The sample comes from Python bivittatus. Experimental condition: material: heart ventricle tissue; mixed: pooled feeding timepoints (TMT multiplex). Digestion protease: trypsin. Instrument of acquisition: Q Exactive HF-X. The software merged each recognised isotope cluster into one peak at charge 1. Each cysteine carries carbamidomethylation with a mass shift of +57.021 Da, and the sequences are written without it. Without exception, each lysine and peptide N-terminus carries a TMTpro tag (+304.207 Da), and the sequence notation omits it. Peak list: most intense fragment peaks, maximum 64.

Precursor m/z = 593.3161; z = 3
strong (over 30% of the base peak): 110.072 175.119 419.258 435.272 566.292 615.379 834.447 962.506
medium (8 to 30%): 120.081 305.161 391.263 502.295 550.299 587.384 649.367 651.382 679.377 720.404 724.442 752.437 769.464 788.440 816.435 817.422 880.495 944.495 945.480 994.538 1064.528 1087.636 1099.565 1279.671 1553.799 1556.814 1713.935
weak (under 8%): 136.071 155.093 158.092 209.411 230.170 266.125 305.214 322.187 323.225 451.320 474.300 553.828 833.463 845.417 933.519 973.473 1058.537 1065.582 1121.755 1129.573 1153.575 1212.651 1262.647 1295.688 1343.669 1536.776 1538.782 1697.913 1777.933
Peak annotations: y1 +R at 175.119; y2 +F at 322.187; y3 +L at 435.272; y4 +D at 550.299; y5 +V at 649.367; y6 +A at 720.404; y7 +N at 834.447; y8 +Q at 962.506; y9 +H at 1099.565; y10 +L at 1212.651; b1 +N at 419.258; b2 +M(ox) at 566.292; b3 +L at 679.377; b4 +H at 816.435; b5 +Q at 944.495; b6 +N at 1058.537; b7 +A at 1129.573; b9 +VD at 1343.669; y1-NH3 at 158.092; y2-NH3 at 305.161; y7-NH3 at 817.422; y8-NH3 at 945.480; y11-CH4SO at 1295.688; b2-CH4SO at 502.295; b3-CH4SO at 615.379; b4-CH4SO at 752.437; b5-CH4SO at 880.495; b6-CH4SO at 994.538; b7-CH4SO at 1065.582; b9-CH4SO at 1279.671; a1 at 391.263; a3 at 651.382; a4 at 788.440; precursor at 1777.933; internal HQ at 266.125; immonium H at 110.072; immonium F at 120.081; whole tag at 305.214
Likeliest peptide: NM(ox)LHQNAVDLFR
Certainty: confident, 99%
Elemental formula: C71[13C]7H125N21[15N]2O22S; Precursor error: -0.1 ppm; Share of listed intensity explained: 82%; Bonds covered: 11 of 11; Order not fixed by the main ion series: none